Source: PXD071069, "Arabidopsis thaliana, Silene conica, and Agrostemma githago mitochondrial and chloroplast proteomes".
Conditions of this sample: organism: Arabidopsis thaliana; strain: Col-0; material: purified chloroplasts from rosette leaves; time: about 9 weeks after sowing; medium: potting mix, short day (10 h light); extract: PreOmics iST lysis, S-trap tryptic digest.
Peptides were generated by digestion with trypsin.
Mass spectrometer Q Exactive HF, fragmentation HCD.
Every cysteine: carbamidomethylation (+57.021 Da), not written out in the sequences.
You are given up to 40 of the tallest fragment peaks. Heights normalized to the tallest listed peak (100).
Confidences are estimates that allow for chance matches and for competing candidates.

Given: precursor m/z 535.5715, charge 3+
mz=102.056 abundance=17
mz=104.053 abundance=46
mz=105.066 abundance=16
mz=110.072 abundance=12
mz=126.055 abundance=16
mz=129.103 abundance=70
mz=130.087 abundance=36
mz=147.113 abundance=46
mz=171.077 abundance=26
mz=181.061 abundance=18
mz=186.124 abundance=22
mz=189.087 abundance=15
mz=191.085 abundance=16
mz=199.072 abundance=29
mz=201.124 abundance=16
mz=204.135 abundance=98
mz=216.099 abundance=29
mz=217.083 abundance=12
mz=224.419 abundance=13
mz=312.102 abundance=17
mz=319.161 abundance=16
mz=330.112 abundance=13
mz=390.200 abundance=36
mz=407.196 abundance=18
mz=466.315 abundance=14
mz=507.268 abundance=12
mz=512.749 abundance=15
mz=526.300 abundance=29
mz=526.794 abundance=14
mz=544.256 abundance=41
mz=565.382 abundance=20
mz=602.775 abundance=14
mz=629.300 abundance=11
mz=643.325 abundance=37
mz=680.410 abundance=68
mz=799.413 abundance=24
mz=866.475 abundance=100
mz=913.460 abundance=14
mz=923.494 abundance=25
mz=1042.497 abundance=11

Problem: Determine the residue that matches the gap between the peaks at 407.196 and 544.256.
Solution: Observed 137.060, residue mass 137.059, matched to histidine (H).

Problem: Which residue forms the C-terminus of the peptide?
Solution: Residue: lysine (K).

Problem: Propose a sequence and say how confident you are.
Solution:
#1 ESMSQENGVVHMEK: confident, 99%

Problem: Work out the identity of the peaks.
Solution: 102.056 -> a1; 104.053 -> M immonium; 110.072 -> H immonium; 129.103 -> y1-H2O; 130.087 -> y1-NH3; 147.113 -> y1; 189.087 -> a2; 199.072 -> b2-H2O; 217.083 -> b2; 330.112 -> b3-H2O; 407.196 -> y3; 512.749 -> y9-H2O++; 544.256 -> y4; 629.300 -> y11++; 643.325 -> y5; 799.413 -> y7; 913.460 -> y8; 1042.497 -> y9
Apparently also in the isolation window: RLPVVDADGK (2+), giving 204.135 -> y2; 319.161 -> y3; 390.200 -> y4; 466.315 -> b4; 565.382 -> b5; 680.410 -> b6; 866.475 -> b8; 923.494 -> b9